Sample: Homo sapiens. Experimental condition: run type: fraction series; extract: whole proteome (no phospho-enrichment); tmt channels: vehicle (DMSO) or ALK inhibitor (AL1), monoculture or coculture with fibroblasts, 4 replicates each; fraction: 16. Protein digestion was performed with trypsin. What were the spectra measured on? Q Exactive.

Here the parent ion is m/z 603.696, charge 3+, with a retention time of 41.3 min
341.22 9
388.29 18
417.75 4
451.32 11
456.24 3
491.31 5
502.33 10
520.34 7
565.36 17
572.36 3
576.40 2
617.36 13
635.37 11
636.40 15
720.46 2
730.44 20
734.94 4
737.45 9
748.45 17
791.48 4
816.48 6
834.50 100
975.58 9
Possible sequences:
  NILDSK[+304.2071]PTANK[+304.2071] (confidence 0.99)
Modifications: a TMTpro tag on K6 and a TMTpro tag on K11; Bond coverage: 8 of 10; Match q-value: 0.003; Species: Homo sapiens; Observed mass: 1808.066 Da; Residues the ladder does not order: N1-I2, S5-K6
Fragment ions: 341.22: b_3; 417.75: y_5^2; 451.32: y_1; 456.24: b_4; 502.33: int. SK[+304.2071]-H2O; 520.34: int. SK[+304.2071]; 565.36: y_2; 617.36: int. DSK[+304.2071]-H2O; 635.37: int. DSK[+304.2071]; 636.40: y_3; 734.94: y_8^2; 737.45: y_4; 748.45: int. LDSK[+304.2071]; 791.48: y_9^2; 816.48: y_5-H2O; 834.50: y_5; 975.58: b_6